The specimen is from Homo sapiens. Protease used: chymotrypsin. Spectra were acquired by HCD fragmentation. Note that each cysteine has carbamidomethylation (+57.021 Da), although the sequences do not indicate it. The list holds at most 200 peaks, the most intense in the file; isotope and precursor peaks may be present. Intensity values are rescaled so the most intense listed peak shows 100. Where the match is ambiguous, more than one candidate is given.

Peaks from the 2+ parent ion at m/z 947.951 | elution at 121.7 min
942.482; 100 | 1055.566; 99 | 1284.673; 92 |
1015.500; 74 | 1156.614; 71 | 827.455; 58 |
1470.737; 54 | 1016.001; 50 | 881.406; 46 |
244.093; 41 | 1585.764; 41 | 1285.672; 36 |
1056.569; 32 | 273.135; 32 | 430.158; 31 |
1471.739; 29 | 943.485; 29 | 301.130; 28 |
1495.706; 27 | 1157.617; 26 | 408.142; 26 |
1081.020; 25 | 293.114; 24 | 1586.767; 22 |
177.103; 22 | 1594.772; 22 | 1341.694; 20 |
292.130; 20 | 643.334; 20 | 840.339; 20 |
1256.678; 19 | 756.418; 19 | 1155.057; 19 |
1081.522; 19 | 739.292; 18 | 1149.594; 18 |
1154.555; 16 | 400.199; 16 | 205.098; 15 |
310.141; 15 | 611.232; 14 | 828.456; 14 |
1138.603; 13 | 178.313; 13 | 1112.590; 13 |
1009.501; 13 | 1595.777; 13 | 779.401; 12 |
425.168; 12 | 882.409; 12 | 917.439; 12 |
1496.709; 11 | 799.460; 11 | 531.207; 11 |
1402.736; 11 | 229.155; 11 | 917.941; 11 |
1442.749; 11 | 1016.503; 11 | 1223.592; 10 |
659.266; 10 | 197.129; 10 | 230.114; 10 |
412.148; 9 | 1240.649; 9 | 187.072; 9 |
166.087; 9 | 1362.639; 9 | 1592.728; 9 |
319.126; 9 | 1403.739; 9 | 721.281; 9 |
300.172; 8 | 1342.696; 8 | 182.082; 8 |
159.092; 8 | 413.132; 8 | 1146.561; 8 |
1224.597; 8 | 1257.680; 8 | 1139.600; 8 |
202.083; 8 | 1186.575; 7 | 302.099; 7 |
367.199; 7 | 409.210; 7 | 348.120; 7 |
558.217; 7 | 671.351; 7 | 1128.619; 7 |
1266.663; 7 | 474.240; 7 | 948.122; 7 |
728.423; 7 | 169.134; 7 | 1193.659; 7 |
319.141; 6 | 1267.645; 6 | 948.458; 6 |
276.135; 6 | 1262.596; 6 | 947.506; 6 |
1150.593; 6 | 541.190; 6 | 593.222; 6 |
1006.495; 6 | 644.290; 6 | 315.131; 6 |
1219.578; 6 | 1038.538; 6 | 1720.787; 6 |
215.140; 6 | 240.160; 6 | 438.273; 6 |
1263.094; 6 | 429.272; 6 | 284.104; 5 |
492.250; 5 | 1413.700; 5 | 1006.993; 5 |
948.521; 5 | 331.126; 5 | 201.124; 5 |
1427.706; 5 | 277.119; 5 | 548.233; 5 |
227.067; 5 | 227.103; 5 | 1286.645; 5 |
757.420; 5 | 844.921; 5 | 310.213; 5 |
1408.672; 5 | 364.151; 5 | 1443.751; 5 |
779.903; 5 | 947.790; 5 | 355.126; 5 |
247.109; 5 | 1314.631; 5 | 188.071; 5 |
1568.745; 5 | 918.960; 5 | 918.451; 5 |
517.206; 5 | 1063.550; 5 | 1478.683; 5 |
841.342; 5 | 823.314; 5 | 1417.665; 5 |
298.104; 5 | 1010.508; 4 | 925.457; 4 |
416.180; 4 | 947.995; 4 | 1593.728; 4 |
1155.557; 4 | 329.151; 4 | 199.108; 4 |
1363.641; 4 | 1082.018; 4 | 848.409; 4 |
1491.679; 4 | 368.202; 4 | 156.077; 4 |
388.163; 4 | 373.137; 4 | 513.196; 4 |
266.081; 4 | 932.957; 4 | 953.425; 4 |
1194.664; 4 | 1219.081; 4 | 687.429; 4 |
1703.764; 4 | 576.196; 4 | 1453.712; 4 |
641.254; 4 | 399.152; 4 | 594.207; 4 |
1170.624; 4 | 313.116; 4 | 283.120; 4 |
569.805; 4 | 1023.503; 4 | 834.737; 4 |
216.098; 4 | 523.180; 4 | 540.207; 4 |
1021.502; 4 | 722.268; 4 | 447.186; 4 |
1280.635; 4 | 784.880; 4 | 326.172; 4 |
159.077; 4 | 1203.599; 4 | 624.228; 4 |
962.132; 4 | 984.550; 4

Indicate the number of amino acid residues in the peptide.
The peptide has 16 residues.

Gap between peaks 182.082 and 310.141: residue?
The gap is 128.059, which matches glutamine (Q), residue mass 128.059.

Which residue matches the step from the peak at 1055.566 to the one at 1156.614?
Between the peaks lies a gap of 101.048, matching threonine (T), for which the residue mass is 101.048.

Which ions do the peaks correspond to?
int(AN(+0.98)-CO): 159.077
Imm-W: 159.092
y_1: 182.082
int(AN(+0.98)): 187.072
int(LT-H2O): 197.129
int(LT): 215.140
int(DQ-CO): 216.098
int(TQ): 230.114
int(DQ): 244.093
a_2: 273.135
b_2-H2O: 283.120
b_2-NH3: 284.104
y_2-H2O: 292.130
y_2-NH3: 293.114
b_2: 301.130
int(GED): 302.099
y_2: 310.141
int(QGE): 315.131
int(EDQ-H2O): 355.126
int(EDQ): 373.137
b_3: 400.199
y_3-NH3: 408.142
int(TQGE): 416.180
y_3: 425.168
int(QGED): 430.158
b_10-H2O^2+: 569.805
y_5-H2O: 593.222
y_5-NH3: 594.207
y_5: 611.232
b_5: 643.334
b_12^2+: 671.351
y_6-H2O: 721.281
y_6-NH3: 722.268
a_6: 728.423
y_6: 739.292
b_6: 756.418
b_6 M+1: 757.420
b_14-NH3^2+: 784.880
a_7: 799.460
y_7-NH3: 823.314
b_7: 827.455
b_7 M+1: 828.456
y_7: 840.339
y_7 M+1: 841.342
b_15-H2O^2+: 848.409
b_8-NH3: 925.457
b_8: 942.482
b_8 M+1: 943.485
y_8: 953.425
b_9-NH3: 1038.538
b_9: 1055.566
b_9 M+1: 1056.569
a_10: 1128.619
b_10-H2O: 1138.603
b_10-H2O M+1: 1139.600
b_10: 1156.614
b_10 M+1: 1157.617
a_11: 1256.678
a_11 M+1: 1257.680
b_11-H2O: 1266.663
b_11-NH3: 1267.645
b_11: 1284.673
b_11 M+1: 1285.672
b_12: 1341.694
b_12 M+1: 1342.696
y_12: 1408.672
a_13: 1442.749
a_13 M+1: 1443.751
b_13-NH3: 1453.712
b_13: 1470.737
b_13 M+1: 1471.739
y_13-NH3: 1478.683
y_13: 1495.706
y_13 M+1: 1496.709
b_14-NH3: 1568.745
b_14: 1585.764
b_14 M+1: 1586.767
y_14: 1594.772
y_14 M+1: 1595.777

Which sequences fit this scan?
{"NWVSRLAN(+0.98)LTQGEDQY": "firm"}

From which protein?
Clusterin (CLU, P10909), residues 367 to 382.

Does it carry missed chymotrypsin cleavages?
Uncut after W2, L6 and L9; total 3.

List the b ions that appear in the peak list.
b2, b3, b5, b6, b7, b8, b9, b10, b11, b12, b13 and b14.

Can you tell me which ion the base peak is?
Assignment for m/z 942.482: b_8, i.e. the first 8 residues (NWVSRLAN), charge 1+.